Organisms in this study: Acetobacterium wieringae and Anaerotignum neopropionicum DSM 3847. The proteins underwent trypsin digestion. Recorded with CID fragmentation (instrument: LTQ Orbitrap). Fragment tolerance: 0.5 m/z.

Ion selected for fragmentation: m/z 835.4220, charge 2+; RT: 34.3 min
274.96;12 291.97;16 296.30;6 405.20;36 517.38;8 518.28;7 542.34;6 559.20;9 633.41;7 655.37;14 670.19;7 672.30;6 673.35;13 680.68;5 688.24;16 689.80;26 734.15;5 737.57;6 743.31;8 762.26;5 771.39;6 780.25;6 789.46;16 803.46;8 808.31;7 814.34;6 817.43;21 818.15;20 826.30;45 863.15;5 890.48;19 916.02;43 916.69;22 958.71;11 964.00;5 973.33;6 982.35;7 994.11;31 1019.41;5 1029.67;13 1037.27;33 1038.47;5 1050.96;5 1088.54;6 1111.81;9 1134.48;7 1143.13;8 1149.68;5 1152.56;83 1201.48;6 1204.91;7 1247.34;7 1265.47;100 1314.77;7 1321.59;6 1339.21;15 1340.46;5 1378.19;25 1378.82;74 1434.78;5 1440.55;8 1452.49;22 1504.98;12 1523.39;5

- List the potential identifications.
  - YQLLDM[+15.9949]TTEEVLAK [99%]

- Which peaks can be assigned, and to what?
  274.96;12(b2-NH3) 291.97;16(b2) 296.30;6(unknown) 405.20;36(b3) 517.38;8(unknown) 518.28;7(unknown) 542.34;6(unknown) 559.20;9(y5) 633.41;7(unknown) 655.37;14(unknown) 670.19;7(y6-H2O) 672.30;6(unknown) 673.35;13(unknown) 680.68;5(unknown) 688.24;16(y6) 689.80;26(y12++) 734.15;5(unknown) 737.57;6(unknown) 743.31;8(unknown) 762.26;5(b6-H2O) 771.39;6(y7-H2O) 780.25;6(b6) 789.46;16(y7) 803.46;8(unknown) 808.31;7(unknown) 814.34;6(unknown) 817.43;21(unknown) 818.15;20(unknown) 826.30;45(parent-H2O++) 863.15;5(b7-H2O) 890.48;19(y8) 916.02;43(unknown) 916.69;22(unknown) 958.71;11(unknown) 964.00;5(unknown) 973.33;6(unknown) 982.35;7(b8) 994.11;31(unknown) 1019.41;5(y9-H2O) 1029.67;13(unknown) 1037.27;33(y9) 1038.47;5(unknown) 1050.96;5(unknown) 1088.54;6(unknown) 1111.81;9(unknown) 1134.48;7(y10-H2O) 1143.13;8(unknown) 1149.68;5(unknown) 1152.56;83(y10) 1201.48;6(unknown) 1204.91;7(unknown) 1247.34;7(y11-H2O) 1265.47;100(y11) 1314.77;7(unknown) 1321.59;6(b11-H2O) 1339.21;15(unknown) 1340.46;5(unknown) 1378.19;25(unknown) 1378.82;74(y12) 1434.78;5(unknown) 1440.55;8(unknown) 1452.49;22(b12) 1504.98;12(unknown) 1523.39;5(b13)

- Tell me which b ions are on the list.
  b2, b3, b6, b8, b12 and b13.

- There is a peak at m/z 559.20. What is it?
  At m/z 559.20 the ion is y5, which denotes the last 5 residues (EVLAK), charge 1+.

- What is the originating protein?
  Acetate kinase (ackA, A0ABY6HA57, Acetobacterium wieringae), residues 15 to 28.